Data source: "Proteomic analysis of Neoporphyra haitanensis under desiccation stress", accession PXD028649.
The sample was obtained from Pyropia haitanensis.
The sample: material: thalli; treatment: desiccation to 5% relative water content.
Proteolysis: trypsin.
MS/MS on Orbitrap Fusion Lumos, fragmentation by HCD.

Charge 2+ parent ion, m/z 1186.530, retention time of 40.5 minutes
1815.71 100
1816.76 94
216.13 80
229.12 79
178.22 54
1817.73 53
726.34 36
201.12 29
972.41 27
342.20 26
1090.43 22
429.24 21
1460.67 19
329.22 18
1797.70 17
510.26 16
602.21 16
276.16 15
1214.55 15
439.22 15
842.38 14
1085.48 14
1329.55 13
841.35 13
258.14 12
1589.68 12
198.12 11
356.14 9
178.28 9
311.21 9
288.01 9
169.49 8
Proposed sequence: VELSKPEEMDELMDSEAYEK
Est. probability: 0.99
Chemical formula: C100H158N22O40S2; Calculated monoisotopic mass: 2371.0447 Da; Share of listed intensity explained: 59%; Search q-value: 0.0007
What each peak is: internal SK-18 (198.12), a2 (201.12), internal SK (216.13), b2 (229.12), y2-18 (258.14), y2 (276.16), b3 (342.20), b4 (429.24), y3 (439.22), y4 (510.26), y6 (726.34), y7 (841.35), y8 (972.41), y9 (1085.48), y11 (1329.55), y15-18 (1797.70), y15 (1815.71)